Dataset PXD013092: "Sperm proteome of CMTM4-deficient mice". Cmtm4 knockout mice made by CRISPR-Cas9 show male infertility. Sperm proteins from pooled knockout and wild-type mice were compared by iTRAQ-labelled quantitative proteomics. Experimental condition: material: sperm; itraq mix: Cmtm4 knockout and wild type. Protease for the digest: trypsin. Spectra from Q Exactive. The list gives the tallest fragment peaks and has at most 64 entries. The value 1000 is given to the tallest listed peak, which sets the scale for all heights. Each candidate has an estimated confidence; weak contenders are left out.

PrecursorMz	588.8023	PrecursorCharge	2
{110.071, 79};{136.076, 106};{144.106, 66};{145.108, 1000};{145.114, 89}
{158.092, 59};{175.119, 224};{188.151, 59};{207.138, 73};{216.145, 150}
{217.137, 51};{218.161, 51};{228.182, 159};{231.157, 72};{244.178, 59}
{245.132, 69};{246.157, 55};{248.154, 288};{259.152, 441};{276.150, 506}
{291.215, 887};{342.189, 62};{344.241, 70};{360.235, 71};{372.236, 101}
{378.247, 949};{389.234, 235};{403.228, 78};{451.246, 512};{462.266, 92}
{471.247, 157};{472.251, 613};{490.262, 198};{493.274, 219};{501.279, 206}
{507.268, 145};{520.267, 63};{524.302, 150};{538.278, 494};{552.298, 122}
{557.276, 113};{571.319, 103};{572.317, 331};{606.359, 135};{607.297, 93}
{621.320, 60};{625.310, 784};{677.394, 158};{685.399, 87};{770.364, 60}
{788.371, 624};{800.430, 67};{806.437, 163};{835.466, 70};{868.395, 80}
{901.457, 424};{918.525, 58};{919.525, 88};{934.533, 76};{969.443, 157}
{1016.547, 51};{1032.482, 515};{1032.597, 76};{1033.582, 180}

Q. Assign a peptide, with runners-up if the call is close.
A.
1. [iTRAQ4plex]-MLYSSC[Carbamidomethyl]K[iTRAQ4plex] (confidence 0.99)

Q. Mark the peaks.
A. tag ion 145.108 | y1+ 291.215 | y4+ 625.310 | y5+ 788.371 | y2+ 451.246 | b1+ 276.150 | y3+ 538.278 | y6+ 901.457 | a1+ 248.154 | b2+ 389.234 | a3+ 524.302 | b3+ 552.298 | immonium Y 136.076 | y4-H2O+ 607.297 | y3-H2O+ 520.267 | y5-H2O+ 770.364 | b4-H2O+ 621.320

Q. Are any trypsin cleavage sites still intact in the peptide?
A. No site was missed.

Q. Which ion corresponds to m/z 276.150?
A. The peak at m/z 276.150 is assigned to b1+, which represents the first residue (M), charge 1+.